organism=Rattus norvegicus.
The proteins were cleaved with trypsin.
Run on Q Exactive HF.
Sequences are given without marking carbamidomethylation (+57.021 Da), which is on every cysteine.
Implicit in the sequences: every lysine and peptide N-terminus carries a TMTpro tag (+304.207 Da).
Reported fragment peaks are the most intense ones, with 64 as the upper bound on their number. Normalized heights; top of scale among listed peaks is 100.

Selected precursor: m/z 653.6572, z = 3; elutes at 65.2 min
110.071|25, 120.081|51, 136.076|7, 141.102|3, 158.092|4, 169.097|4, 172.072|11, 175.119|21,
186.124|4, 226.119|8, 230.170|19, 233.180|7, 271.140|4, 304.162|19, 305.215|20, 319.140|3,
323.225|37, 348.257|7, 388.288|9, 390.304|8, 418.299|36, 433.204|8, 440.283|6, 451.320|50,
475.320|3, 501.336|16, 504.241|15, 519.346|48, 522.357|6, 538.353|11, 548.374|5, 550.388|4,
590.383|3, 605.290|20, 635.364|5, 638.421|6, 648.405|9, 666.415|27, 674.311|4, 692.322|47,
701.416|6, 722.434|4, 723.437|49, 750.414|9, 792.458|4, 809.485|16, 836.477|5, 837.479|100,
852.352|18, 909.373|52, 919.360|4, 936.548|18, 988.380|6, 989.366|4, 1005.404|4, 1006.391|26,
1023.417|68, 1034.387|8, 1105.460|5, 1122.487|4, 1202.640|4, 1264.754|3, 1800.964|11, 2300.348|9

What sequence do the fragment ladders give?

A neutral mass of 1957.950 Da follows from the precursor at m/z 653.6572 with charge 3+.

Reading the y ions from the C-terminus, with water plus a proton (19.018) as the start:
y1 175.119: +156.101 = R
y2 304.162: +129.043 = E
y3 433.204: +129.042 = E
y4 504.241: +71.037 = A
y5 605.290: +101.049 = T
y6 692.322: +87.032 = S
y7 852.352: +160.030 = C(+57.02)
y8 909.373: +57.021 = G
y9 1023.417: +114.044 = N
y10 1122.487: +99.070 = V
The last y ion falls 836.47 short of MH+, which corresponds to a gap, not read here

Here is the b series, read from the N-terminus and starting from a proton (1.007):
b1 418.299: +417.292 = L/I with the terminal +304.21
b2 519.346: +101.047 = T
b3 666.415: +147.069 = F
b4 723.437: +57.022 = G
b5 837.479: +114.042 = N
b6 936.548: +99.069 = V

So the match is ITFGNVNGCSTAEER, and its mass works out to 1957.949 Da. The mass differences alone cannot distinguish L from I.

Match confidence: almost certain
Matched peaks: y1 = 175.119 | y2 = 304.162 | y3 = 433.204 | y4 = 504.241 | y5 = 605.290 | y6 = 692.322 | y7 = 852.352 | y8 = 909.373 | y9 = 1023.417 | y10 = 1122.487 | b1 = 418.299 | b2 = 519.346 | b3 = 666.415 | b4 = 723.437 | b5 = 837.479 | b6 = 936.548 | y1-NH3 = 158.092 | y6-H2O = 674.311 | y9-H2O = 1005.404 | y9-NH3 = 1006.391 | y10-NH3 = 1105.460 | b2-H2O = 501.336 | b3-H2O = 648.405 | a1 = 390.304 | a3 = 638.421 | a5 = 809.485 | GN internal = 172.072 | GNV internal = 271.140 | FGN internal = 319.140 | F immonium = 120.081 | cleaved tag = 305.215